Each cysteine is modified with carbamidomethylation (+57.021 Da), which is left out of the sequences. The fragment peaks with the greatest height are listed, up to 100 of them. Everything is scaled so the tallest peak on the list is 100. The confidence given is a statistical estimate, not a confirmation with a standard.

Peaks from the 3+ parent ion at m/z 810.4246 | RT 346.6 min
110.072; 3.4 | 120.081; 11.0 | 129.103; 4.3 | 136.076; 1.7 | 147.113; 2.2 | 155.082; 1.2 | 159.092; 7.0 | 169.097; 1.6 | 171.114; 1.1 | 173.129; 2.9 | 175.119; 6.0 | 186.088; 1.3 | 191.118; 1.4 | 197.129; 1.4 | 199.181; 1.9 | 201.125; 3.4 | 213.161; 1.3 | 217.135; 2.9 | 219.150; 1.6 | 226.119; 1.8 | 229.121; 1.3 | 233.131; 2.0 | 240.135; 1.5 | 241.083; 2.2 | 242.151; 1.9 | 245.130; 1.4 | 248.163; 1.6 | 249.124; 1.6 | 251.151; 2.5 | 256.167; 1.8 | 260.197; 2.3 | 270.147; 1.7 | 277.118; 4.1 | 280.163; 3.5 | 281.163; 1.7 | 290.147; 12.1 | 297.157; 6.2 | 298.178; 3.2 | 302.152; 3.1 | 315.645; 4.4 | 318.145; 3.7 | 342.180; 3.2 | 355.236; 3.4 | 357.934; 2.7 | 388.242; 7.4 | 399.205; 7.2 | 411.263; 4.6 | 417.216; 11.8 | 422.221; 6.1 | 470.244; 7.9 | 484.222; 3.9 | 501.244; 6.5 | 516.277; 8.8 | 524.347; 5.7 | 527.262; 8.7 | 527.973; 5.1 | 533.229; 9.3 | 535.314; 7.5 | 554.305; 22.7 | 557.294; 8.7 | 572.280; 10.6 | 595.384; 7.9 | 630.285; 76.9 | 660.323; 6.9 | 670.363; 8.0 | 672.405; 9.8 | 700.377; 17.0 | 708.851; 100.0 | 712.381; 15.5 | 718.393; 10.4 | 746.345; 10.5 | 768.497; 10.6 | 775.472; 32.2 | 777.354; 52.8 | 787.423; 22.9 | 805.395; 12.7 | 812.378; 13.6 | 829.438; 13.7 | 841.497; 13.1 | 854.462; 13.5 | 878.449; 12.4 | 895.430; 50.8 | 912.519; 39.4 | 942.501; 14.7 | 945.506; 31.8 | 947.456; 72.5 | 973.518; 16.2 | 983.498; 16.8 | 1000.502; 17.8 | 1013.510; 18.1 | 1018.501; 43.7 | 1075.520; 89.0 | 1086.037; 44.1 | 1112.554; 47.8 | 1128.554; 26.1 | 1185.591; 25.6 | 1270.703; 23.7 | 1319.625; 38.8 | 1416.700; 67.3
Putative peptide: AAFEPSLLLAPPFGAGLFPGADDR, very likely, 90%
Modified residues: none | Monoisotopic mass: 2428.2427 Da | Explained intensity: 49% | Residues the ladder does not order: A1-F3, E4-L8, L9-A10, P12-F13, G16-L17, G20-D23
Ions assigned:
708.851 y14^2
1075.520 y11
630.285 y6
947.456 y9
1416.700 y14
777.354 y7
1018.501 y10
1319.625 y13
1000.502 y10-H2O
829.438 b8
290.147 b3
120.081 Imm-F
533.229 y5
527.262 int PPFGAG
595.384 int PSLLLA
399.205 int PPFG
660.323 y13^2
501.244 y10-NH3^2
175.119 y1
524.347 int PSLLL
411.263 int PSLL
315.645 y6^2
277.118 int FE
280.163 int PSL-H2O
201.125 int SL
342.180 int PPF
298.178 int PSL
302.152 int PFG
173.129 int SL-CO
217.135 int PF-CO
242.151 int AGL
226.119 int PGA
249.124 int FE-CO
169.097 int AP
245.130 int PF
186.088 int GAG
155.082 int PG
171.114 int GL

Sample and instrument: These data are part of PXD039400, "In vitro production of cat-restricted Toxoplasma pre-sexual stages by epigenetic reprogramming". The study's record names Homo sapiens and Toxoplasma gondii RH. The sample: strain: RH AP2XII-1 mAID / AP2XI-2 mAID; material: infected human foreskin fibroblast cells; genotype: AP2XII-1 and AP2XI-2 conditional double knockdown (auxin-inducible degron); treatment: indole-3-acetic acid (AP2 depletion); time: 48 h; medium: DMEM with 10% fetal bovine serum. The digestion used trypsin. The measurements were made on Q Exactive HF.